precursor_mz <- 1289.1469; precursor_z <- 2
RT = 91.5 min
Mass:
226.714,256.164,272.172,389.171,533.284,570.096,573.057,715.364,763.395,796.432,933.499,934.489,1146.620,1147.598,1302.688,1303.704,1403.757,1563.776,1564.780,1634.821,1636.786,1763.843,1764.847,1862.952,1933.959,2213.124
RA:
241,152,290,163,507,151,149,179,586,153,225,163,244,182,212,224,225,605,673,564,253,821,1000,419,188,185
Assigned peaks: 272.172 y2; 533.284 y5; 763.395 y7; 933.499 y9; 1146.620 y11; 1302.688 y13; 1403.757 y14; 1563.776 y15; 1634.821 y16; 1763.843 y17; 1862.952 y18; 1933.959 y19; 256.164 b3; 715.364 b8; 796.432 b9-18; 1564.780 y15 isotope; 1764.847 y17 isotope
Proposed peptide: GVVATTDAVEAC(cam)TGVNVAVMVGGFPR [0.99]
PTMs: carbamidomethylation on C12
Elemental formula: C110H181N31O36S2
Calculated mass: 2576.2727 Da
Error: +2.5 ppm
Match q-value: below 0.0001
Order not shown by the fragments: G1-V3, A4-D7, G14-V15, N16-V17, A18-V19, M20-V21, G22-F24, P25-R26

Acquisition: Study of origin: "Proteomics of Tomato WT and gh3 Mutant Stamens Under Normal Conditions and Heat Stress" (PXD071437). organism=Solanum lycopersicum. Experimental condition: strain: Micro-Tom; material: stamens from 10 mm floral buds. Proteolytic enzyme: trypsin. Instrument | Q Exactive.